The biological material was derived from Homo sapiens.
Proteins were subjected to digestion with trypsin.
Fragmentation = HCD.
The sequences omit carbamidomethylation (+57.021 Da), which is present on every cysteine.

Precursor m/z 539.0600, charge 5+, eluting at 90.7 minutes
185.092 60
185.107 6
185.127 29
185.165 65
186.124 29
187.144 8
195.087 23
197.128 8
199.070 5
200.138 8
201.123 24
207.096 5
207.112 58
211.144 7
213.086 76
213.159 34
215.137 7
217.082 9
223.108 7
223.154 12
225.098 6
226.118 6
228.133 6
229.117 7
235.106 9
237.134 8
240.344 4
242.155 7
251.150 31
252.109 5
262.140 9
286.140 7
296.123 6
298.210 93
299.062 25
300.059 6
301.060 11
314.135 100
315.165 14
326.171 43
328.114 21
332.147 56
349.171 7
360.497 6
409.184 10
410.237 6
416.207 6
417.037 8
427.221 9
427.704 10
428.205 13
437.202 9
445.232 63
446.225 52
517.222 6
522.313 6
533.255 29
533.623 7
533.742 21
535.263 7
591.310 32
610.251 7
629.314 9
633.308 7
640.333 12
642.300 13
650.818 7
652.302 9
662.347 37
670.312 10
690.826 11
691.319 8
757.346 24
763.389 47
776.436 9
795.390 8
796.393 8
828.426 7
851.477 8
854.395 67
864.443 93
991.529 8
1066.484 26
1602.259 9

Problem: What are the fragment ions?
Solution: b2 (195.087), y2 (262.140), int N[Deamidated]LG (286.140), b3-18 (314.135), b6^2 (315.165), int PLD (326.171), int DPD (328.114), b3 (332.147), y3 (349.171), int PSHS (409.184), b4-18 (427.221), y8^2 (427.704), b8^2 (437.202), b4 (445.232), y4 (446.225), y5 (533.255), y10^2 (533.742), b6 (629.314), b12-17^2 (642.300), b12^2 (650.818), y6-18 (652.302), y6 (670.312), b13-17^2 (690.826), y7 (757.346), y8 (854.395), y10 (1066.484)

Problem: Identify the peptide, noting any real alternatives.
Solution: GHHLPSEN[Deamidated]LGKEPLDPDPSHSPSDK (highly likely)

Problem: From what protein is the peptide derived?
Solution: Torsin-1A-interacting protein 2 (TOR1AIP2, Q8NFQ8), residues 100 to 124.

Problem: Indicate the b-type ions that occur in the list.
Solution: b2, b3, b4, b6, b8 and b12.

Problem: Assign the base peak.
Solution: The signal at m/z 314.135 corresponds to b3-18, namely the first 3 residues (GHH), charge 1+ after loss of water.